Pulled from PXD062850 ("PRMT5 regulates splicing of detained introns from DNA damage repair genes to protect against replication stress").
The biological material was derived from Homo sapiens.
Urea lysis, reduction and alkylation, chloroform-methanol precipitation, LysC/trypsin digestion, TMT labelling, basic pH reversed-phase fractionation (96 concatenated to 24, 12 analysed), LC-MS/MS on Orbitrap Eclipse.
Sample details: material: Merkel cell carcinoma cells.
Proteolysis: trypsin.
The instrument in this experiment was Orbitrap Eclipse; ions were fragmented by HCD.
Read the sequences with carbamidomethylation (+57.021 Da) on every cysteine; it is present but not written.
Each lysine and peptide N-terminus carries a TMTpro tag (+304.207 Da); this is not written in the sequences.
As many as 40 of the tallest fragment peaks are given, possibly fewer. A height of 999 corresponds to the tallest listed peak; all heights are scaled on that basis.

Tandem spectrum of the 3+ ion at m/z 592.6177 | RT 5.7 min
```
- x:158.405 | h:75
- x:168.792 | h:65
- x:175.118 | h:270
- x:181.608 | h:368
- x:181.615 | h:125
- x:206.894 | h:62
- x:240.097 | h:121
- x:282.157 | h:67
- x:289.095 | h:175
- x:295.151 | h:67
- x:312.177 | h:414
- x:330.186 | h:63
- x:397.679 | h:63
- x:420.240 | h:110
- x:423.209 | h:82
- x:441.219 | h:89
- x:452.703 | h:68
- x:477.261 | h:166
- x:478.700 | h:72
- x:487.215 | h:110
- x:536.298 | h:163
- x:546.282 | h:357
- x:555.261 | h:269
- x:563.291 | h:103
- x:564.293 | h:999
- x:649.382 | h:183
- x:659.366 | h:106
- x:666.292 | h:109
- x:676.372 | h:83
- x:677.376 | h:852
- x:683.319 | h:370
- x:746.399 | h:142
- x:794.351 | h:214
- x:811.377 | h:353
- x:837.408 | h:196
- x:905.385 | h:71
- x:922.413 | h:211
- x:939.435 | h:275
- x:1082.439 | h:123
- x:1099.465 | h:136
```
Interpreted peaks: 564.293 -> b3, 677.376 -> b4, 312.177 -> y2, 683.319 -> y5, 546.282 -> b3-H2O, 811.377 -> y6, 939.435 -> y7, 175.118 -> y1, 555.261 -> y4, 794.351 -> y6-NH3, 922.413 -> y7-NH3, 837.408 -> b5, 649.382 -> a4, 289.095 -> int. CQ, 477.261 -> b2, 536.298 -> a3, 1099.465 -> y8, 1082.439 -> y8-NH3, 420.240 -> b1, 666.292 -> y5-NH3, 659.366 -> b4-H2O, 441.219 -> y3, 423.209 -> y3-H2O, 295.151 -> y2-NH3, 397.679 -> y6-NH3 2+
Rank 1: DGSLCQQQNEHR
How sure: secure, 99%
Other contenders: n/a
Modifications: only the fixed ones | Molecular formula: C64[13C]7H115N23[15N]2O26S | Monoisotopic mass: 1774.8341 Da | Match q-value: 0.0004 | Protein's organism: Homo sapiens